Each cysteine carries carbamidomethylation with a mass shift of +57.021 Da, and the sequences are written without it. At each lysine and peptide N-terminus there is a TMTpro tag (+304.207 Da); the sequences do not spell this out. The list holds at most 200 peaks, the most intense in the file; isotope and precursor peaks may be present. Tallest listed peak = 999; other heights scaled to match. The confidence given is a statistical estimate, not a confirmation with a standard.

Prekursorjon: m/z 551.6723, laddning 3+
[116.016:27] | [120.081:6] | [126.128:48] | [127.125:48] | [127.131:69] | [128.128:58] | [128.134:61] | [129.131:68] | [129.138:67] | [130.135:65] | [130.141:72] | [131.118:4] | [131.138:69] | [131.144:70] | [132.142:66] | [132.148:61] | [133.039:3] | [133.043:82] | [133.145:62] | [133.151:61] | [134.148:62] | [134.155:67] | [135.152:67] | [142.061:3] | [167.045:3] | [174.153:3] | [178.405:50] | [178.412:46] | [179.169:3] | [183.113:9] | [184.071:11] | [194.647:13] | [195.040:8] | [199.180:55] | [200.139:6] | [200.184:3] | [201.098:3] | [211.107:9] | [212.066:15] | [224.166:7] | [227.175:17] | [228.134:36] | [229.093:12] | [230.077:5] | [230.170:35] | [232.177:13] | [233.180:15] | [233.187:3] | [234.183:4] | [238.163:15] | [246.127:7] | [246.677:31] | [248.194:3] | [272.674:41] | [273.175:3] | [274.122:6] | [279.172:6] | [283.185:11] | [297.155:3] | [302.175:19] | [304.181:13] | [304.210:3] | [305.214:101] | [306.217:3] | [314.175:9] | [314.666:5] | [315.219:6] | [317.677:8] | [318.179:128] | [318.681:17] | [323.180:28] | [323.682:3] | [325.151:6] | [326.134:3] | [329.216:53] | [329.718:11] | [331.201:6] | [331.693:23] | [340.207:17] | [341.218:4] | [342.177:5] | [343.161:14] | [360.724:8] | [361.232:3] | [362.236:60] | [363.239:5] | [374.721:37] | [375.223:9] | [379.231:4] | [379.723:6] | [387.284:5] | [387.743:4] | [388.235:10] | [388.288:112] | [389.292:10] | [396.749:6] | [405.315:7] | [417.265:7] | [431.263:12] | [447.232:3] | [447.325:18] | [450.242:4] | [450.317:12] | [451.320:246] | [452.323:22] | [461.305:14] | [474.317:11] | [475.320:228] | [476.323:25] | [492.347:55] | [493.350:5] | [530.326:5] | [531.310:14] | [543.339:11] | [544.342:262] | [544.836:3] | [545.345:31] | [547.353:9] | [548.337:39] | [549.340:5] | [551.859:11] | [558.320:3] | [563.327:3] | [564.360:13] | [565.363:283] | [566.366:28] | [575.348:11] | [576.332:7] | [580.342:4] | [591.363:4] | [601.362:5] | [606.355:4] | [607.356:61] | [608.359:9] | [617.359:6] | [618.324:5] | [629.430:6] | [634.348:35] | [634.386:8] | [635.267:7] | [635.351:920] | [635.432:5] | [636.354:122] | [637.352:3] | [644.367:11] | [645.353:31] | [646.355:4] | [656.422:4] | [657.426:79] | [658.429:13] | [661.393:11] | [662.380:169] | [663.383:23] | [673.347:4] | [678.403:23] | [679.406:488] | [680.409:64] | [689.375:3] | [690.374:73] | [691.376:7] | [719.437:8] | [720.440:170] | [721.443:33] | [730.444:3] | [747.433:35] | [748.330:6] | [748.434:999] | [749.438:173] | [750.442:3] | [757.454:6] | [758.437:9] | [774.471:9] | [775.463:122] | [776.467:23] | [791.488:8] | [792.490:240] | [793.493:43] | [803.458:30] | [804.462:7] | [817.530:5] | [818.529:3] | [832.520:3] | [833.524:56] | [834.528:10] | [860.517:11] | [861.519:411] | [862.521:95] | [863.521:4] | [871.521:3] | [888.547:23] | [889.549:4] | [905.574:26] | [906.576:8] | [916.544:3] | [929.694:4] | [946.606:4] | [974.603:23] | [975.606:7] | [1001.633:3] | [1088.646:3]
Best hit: GLCIIINNK 0.99
PTMs: only the fixed ones
Elemental formula: C61[13C]14H131N15[15N]4O19S
Theoretical neutral mass: 1651.9940 Da
Matched intensity: 78%
Cleavages seen: 8 of 8
From protein: Caspase-3 (CASP3, P42574)
Residues: 45-53
Taxon: Homo sapiens
Cleavage: one end was not made by the enzyme
Peak labels: 126.128 -> reporter, 127.125 -> reporter, 127.131 -> reporter, 128.128 -> reporter, 128.134 -> reporter, 129.131 -> reporter, 129.138 -> reporter, 130.135 -> reporter, 130.141 -> reporter, 131.138 -> reporter, 131.144 -> reporter, 132.142 -> reporter, 132.148 -> reporter, 133.043 -> Imm-C(cam), 133.145 -> reporter, 133.151 -> reporter, 134.148 -> reporter, 134.155 -> reporter, 135.152 -> reporter, 199.180 -> internal-II-CO, 200.139 -> internal-IN-CO, 200.184 -> internal-II-CO iso1, 201.098 -> internal-NN-CO, 227.175 -> internal-II, 228.134 -> internal-IN, 229.093 -> internal-NN, 246.127 -> internal-LC-CO, 274.122 -> internal-LC, 283.185 -> y2++, 305.214 -> cleaved tag, 306.217 -> cleaved tag iso1, 331.693 -> y3-NH3++, 340.207 -> y3++, 341.218 -> internal-IIN, 342.177 -> internal-INN, 362.236 -> b1, 363.239 -> b1 iso1, 388.235 -> y4-NH3++, 396.749 -> y4++, 431.263 -> y8+++, 447.325 -> a2, 451.320 -> y1, 452.323 -> y1 iso1, 475.320 -> b2, 476.323 -> b2 iso1, 547.353 -> y2-H2O, 548.337 -> y2-NH3, 549.340 -> y2-NH3 iso1, 565.363 -> y2, 566.366 -> y2 iso1, 607.356 -> a3, 608.359 -> a3 iso1, 635.351 -> b3, 636.354 -> b3 iso1, 637.352 -> b3 iso2, 661.393 -> y3-H2O, 662.380 -> y3-NH3, 663.383 -> y3-NH3 iso1, 679.406 -> y3, 680.409 -> y3 iso1, 720.440 -> a4, 721.443 -> a4 iso1, 748.434 -> b4, 749.438 -> b4 iso1, 750.442 -> b4 iso2, 775.463 -> y4-NH3, 776.467 -> y4-NH3 iso1, 792.490 -> y4, 793.493 -> y4 iso1, 833.524 -> a5, 834.528 -> a5 iso1, 861.519 -> b5, 862.521 -> b5 iso1, 863.521 -> b5 iso2, 888.547 -> y5-NH3, 889.549 -> y5-NH3 iso1, 905.574 -> y5, 906.576 -> y5 iso1, 946.606 -> a6, 974.603 -> b6, 975.606 -> b6 iso1, 1001.633 -> y6-NH3, 1088.646 -> b7

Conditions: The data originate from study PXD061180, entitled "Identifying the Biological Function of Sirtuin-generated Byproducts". Species: Homo sapiens. Conditions of this sample: strain: HCT116; material: cell lysate; extract: soluble fraction after 48-58 °C heat gradient; multiplexed treatments: water control, O-acetyl-ADP-ribose, ADP-ribose, nicotinamide, NAD, AMP (1 mM each). Digest: trypsin. Run on Orbitrap Fusion Lumos, fragmented with HCD.